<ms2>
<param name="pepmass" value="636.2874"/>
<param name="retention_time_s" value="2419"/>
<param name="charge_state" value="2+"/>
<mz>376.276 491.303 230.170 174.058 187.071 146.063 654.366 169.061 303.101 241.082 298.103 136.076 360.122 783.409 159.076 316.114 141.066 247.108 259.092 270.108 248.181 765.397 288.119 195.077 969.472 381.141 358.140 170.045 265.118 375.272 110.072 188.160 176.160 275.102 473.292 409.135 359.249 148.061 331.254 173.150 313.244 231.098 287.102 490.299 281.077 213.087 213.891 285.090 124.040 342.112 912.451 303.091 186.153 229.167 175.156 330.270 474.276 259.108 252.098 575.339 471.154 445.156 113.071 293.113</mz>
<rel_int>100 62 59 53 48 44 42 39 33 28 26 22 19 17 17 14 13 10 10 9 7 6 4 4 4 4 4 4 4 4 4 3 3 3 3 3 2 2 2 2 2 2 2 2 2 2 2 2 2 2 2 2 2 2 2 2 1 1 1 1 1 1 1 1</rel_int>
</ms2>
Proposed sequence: [Acetyl]-MEGEEYDK[TMT6plex]
ID confidence: confident, 99%
Precursor mass error: +1.0 ppm
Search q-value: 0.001
Taxon: Plasmodium falciparum
Annotated peaks:
136.076,Y immonium
146.063,a1
159.076,int. EG-CO
169.061,int. EG-H2O
174.058,b1
187.071,int. EG
230.170,cleaved tag
231.098,int. EE-CO
241.082,int. EE-H2O
259.092,int. EE
265.118,int. EY-CO
275.102,a2
285.090,b2-H2O
293.113,int. EY
298.103,int. EGE-H2O
303.101,b2
316.114,int. EGE
342.112,b3-H2O
359.249,y1-NH3
360.122,b3
376.276,y1
445.156,int. EGEE
471.154,b4-H2O
473.292,y2-H2O
474.276,y2-NH3
491.303,y2
654.366,y3
765.397,y4-H2O
783.409,y4
912.451,y5
969.472,y6

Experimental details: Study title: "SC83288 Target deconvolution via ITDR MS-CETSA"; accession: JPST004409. The material is from Plasmodium falciparum. Conditions of this sample: run type: fraction series; material: live cells; treatment: SC83288 dose series and vehicle (DMSO); thermal challenge temperature: 37 °C; TMT channels: 10-point SC83288 concentration range and DMSO; fraction: 8. The digesting enzyme was trypsin. Spectra were acquired by HCD fragmentation; the instrument was Q Exactive.